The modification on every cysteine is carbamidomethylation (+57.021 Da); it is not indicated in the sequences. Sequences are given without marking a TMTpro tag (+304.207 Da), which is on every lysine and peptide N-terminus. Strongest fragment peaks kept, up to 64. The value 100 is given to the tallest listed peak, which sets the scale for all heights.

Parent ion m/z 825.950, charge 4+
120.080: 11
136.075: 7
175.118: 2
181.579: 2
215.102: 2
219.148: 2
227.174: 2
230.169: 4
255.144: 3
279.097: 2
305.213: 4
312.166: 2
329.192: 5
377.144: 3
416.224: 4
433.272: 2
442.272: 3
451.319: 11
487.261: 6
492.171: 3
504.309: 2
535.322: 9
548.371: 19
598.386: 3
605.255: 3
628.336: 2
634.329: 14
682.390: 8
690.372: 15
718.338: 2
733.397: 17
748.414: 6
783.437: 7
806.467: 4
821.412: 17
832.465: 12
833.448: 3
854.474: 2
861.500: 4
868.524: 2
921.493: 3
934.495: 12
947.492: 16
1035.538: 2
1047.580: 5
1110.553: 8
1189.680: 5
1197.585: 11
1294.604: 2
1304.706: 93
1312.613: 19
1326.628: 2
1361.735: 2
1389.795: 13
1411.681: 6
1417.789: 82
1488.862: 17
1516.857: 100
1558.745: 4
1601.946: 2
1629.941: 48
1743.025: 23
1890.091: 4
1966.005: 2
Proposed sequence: HADKEDLVILFVDSYDVVFASGPR [99%]
Modified residues: only the fixed ones
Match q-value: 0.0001
Precursor neutral mass: 3299.771 Da
Residues whose order the peaks leave open: A2-D3, K4-E5, G22-P23
Interpreted peaks: [(1516.857, "b8"), (1304.706, "b6"), (1417.789, "b7"), (1629.941, "b9"), (1743.025, "b10"), (1312.613, "y12"), (1488.862, "a8"), (733.397, "y7"), (947.492, "y9"), (634.329, "y6"), (1389.795, "a7"), (832.465, "y8"), (120.080, "immonium F"), (1197.585, "y11"), (1110.553, "y10"), (136.075, "immonium Y"), (1411.681, "y13"), (748.414, "int(ADKE)"), (487.261, "y5"), (1189.680, "b5"), (329.192, "y3"), (1890.091, "b11"), (1558.745, "y14"), (305.213, "tag ion"), (416.224, "y4"), (806.467, "b9-H2O++"), (255.144, "y2-NH3"), (442.272, "b1"), (628.336, "b3"), (1601.946, "a9"), (175.118, "y1"), (1294.604, "y12-H2O"), (227.174, "int(IL)"), (279.097, "int(YD)"), (215.102, "int(VD)"), (312.166, "y3-NH3")]

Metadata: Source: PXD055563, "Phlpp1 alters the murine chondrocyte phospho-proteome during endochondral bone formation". The sample originates from Mus musculus. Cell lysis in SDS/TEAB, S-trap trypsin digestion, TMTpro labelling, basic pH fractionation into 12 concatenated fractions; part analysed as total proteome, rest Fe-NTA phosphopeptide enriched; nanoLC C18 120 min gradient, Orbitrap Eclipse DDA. Conditions of this sample: material: chondrocytes; extract: total protein (unenriched); fraction: 10. Digestion of the proteins employed trypsin.